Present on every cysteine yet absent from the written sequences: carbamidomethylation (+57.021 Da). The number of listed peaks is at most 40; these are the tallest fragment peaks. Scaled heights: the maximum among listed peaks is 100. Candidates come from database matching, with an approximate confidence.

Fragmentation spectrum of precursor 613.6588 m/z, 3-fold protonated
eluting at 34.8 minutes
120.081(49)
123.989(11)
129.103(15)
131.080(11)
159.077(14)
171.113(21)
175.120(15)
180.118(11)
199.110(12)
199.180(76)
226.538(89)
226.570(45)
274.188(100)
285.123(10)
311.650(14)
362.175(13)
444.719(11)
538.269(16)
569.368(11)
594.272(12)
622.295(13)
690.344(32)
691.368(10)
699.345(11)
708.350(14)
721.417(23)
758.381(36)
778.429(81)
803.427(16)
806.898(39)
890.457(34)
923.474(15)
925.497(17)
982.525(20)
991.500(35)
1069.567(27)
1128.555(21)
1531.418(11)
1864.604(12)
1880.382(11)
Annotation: y1 at 175.120, y2 at 274.188, y6 at 690.344, y7 at 803.427, y8 at 890.457, y9 at 991.500, y10 at 1128.555, y14^2 at 758.381, y15^2 at 806.898, y15^3 at 538.269, y13-17^2 at 699.345, a2 at 199.180, internal-TG-28 at 131.080, internal-TG at 159.077, internal-PT-28 at 171.113, internal-PT at 199.110, internal-PTGTQH at 622.295
Peptide matches:
  LIPTGTQHTSIETADVR | 0.99
PTMs: none; Elemental formula: C78H131N23O28; Explained intensity: 49%; Bond coverage: 9 of 16; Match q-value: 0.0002; Protein match: Coatomer subunit delta (FOMPIDRAFT_1142261, S8EEF8); Position in protein: 39-55; Measured neutral mass: 1837.955 Da; Order taken from the database: T4-Q7, E12-D15

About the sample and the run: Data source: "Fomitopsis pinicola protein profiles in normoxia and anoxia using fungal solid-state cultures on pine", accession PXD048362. Species of origin: Fomitopsis pinicola. The digesting enzyme was trypsin. What were the spectra measured on? Orbitrap Exploris 480.